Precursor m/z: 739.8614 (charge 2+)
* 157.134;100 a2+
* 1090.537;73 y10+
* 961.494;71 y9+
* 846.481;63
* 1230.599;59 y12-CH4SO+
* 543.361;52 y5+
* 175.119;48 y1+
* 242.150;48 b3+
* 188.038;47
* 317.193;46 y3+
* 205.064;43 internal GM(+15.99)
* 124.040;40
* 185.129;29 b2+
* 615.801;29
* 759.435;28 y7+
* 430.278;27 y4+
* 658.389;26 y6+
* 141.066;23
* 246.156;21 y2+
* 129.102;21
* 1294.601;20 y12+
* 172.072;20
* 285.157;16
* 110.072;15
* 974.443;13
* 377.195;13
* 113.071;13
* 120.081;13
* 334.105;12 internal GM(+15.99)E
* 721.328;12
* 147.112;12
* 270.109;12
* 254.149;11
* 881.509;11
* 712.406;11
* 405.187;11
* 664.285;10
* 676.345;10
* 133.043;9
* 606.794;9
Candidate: AIGM(+15.99)EDSTDLLAAR (confident)
Molecular formula: C60H103N17O24S
Calculated monoisotopic mass: 1477.7083 Da
Error: -0.0 ppm
Matched intensity: 61%
Bond coverage: 11 of 13
Taxon: Canis lupus
Precursor neutral mass: 1477.708 Da
Peptide ends: one end was not made by the enzyme

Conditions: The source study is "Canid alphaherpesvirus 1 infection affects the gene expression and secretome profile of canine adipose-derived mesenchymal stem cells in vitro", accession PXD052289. In terms of species, the sample is from Canis lupus familiaris. Conditions of this sample: material: secretome (conditioned medium) of adipose-derived mesenchymal stem cells; medium: DMEM low glucose. Protease used: trypsin. The mass spectrometer used for acquisition was Q Exactive Plus.